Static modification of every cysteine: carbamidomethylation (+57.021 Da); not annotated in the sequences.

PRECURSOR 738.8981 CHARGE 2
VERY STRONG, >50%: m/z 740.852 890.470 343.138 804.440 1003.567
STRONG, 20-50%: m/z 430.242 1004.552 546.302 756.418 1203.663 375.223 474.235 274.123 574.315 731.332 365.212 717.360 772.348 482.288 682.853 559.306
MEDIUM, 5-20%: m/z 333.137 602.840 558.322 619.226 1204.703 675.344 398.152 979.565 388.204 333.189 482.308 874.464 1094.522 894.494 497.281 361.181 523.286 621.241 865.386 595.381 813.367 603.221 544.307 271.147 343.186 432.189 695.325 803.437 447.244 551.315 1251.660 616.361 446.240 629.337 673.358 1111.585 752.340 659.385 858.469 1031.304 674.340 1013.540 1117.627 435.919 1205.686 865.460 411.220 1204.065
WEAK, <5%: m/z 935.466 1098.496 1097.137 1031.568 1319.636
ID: LCSLLSGSTKPWK, probability 99%
Modifications: only the fixed ones | Chemical formula: C66H109N17O19S | Calculated mass: 1475.7806 Da | Precursor error: +0.7 ppm | Intensity explained: 26% | Bonds covered: 7 of 12 | Protein: Semaphorin-4A (Sema4a, Q62178) | Protein positions: 522-534 | Protein's organism: Mus musculus | Precursor neutral mass: 1475.782 Da | Order not shown by the fragments: L1-C2, S3-L4, G7-S8, T9-K10, W12-K13
Interpreted peaks:
274.12 → b2
333.14 → internal SGST
333.19 → y2
343.14 → b3-H2O
430.24 → y3
446.24 → a4
474.24 → b4
659.39 → y5
674.34 → b6
803.44 → y7
890.47 → y8
1203.66 → y11

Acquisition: Sample from Mus musculus. Conditions of this sample: material: sperm from caudal epididymis; time: 8 weeks old; multiplexed genotypes: Tmem232 knockout and wild type. Protein cleavage by trypsin. Spectra were acquired on timsTOF Pro. Fragment peaks have been charge-reduced to 1+ wherever their charge could be determined.